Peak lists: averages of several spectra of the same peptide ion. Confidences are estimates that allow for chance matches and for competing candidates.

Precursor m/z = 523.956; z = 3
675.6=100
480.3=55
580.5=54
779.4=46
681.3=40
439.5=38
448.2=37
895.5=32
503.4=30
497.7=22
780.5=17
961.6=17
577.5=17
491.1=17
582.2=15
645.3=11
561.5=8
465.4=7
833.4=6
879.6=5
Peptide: [+304.2054]-GTIVVDNSSAFR (90%)
Modifications: an iTRAQ 8-plex tag on the N-terminus | Bond coverage: 4 of 11
Annotated peaks: 448.2 (y8++), 480.3 (y4), 497.7 (y9++), 580.5 (b9-H2O++), 675.6 (b4), 681.3 (y6), 895.5 (y8)

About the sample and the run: The biological source of the sample is Arabidopsis thaliana. Peptide fragmentation: CID. Fragment tolerance: 0.5 m/z.